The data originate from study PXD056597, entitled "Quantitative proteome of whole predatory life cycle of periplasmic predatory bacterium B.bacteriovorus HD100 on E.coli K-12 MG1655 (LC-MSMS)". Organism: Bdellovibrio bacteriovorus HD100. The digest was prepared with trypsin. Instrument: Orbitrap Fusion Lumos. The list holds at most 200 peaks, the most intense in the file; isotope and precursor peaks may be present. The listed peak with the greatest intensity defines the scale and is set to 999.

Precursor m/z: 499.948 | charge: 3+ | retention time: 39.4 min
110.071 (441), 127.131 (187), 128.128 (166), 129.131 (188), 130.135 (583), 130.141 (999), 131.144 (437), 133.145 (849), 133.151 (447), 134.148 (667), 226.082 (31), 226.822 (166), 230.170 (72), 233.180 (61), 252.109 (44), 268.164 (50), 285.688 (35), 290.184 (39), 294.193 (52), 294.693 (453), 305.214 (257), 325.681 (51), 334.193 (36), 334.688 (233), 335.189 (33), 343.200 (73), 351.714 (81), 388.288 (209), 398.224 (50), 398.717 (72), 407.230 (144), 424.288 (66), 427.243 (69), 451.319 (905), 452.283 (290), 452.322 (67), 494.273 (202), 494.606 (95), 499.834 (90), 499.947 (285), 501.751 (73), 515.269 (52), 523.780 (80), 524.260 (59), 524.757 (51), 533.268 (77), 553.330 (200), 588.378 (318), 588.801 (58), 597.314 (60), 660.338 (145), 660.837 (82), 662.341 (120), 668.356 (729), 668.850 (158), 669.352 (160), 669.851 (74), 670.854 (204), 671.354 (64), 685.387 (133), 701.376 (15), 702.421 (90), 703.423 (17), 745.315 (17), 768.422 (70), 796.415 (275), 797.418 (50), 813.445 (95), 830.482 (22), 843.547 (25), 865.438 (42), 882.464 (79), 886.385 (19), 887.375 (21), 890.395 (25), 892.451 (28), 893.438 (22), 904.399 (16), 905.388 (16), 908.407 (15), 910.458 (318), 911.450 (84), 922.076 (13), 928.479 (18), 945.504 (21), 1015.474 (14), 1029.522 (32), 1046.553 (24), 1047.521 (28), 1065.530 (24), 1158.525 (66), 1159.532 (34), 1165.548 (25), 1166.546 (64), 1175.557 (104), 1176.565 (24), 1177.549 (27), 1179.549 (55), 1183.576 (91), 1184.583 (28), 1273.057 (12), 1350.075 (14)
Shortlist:
1. (+304.21)-FTDQNHK(+304.21), 99%
Calculated monoisotopic mass: 1496.8233 Da
Share of listed intensity explained: 74%
Cleavages seen: 6 of 6
Protein's organism: Bdellovibrio bacteriovorus
Measured neutral mass: 1496.822 Da
Explained peaks: 110.07 Imm-H; 127.13 tag reporter; 128.13 tag reporter; 129.13 tag reporter; 130.14 tag reporter; 130.14 tag reporter; 131.14 tag reporter; 133.15 tag reporter; 133.15 tag reporter; 134.15 tag reporter; 252.11 NH internal; 294.69 y2^2+; 305.21 cleaved tag; 343.20 y3-NH3^2+; 351.71 y3^2+; 407.23 y4-NH3^2+; 424.29 a1; 451.32 y1; 452.28 b1; 452.32 y1 isotope; 494.27 prec-NH3^3+; 494.61 prec-NH3^3+ isotope; 499.95 prec^3+; 515.27 y6-NH3^2+; 523.78 y6^2+; 524.26 b6^2+; 524.76 b6^2+ isotope; 553.33 b2; 588.38 y2; 668.36 b3; 685.39 y3-NH3; 702.42 y3; 703.42 y3 isotope; 768.42 a4; 796.42 b4; 797.42 b4 isotope; 830.48 y4; 882.46 a5; 892.45 b5-H2O; 893.44 b5-NH3; 910.46 b5; 928.48 y5-NH3; 945.50 y5; 1046.55 y6; 1047.52 b6